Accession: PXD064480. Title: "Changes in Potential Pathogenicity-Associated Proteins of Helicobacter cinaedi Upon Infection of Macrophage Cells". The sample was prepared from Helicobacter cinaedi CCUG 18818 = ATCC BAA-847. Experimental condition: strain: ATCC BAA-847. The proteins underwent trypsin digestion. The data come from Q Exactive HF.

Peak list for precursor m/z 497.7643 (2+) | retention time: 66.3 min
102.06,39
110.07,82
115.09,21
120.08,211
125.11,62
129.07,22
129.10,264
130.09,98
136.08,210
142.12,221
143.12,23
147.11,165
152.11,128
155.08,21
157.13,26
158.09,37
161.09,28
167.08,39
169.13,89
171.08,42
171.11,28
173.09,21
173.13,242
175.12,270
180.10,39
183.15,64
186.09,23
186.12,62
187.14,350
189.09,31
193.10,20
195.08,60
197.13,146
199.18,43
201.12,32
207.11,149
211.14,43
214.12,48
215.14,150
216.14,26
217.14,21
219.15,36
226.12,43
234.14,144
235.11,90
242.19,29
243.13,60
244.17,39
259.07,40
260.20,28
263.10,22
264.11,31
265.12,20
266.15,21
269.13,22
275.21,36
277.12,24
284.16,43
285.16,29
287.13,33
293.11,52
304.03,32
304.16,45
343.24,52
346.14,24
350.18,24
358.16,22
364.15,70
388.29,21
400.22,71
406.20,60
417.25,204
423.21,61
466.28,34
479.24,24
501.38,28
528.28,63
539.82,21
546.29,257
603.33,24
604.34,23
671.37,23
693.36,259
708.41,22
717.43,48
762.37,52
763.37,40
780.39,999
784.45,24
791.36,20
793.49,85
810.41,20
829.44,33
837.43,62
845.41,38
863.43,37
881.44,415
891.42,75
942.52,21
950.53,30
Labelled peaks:
102.06  imm E
120.08  imm F
158.09  y1-NH3
161.09  int TS-CO
171.08  int TS-H2O
175.12  y1
187.14  a2
189.09  int TS
197.13  b2-H2O
207.11  int SF-CO
215.14  b2
235.11  int SF
243.13  int EL
277.12  int FE
284.16  b3-H2O
287.13  y2-NH3
304.16  y2
346.14  int SFE-H2O
364.15  int SFE
400.22  y3-NH3
417.25  y3
528.28  y4-H2O
546.29  y4
693.36  y5
762.37  y6-H2O
763.37  y6-NH3
780.39  y6
863.43  y7-H2O
881.44  y7
Suggested sequence: LTSFELER
Est. probability: 0.99
Modified residues: none; Bond coverage: 7 of 7; Measured neutral mass: 993.514 Da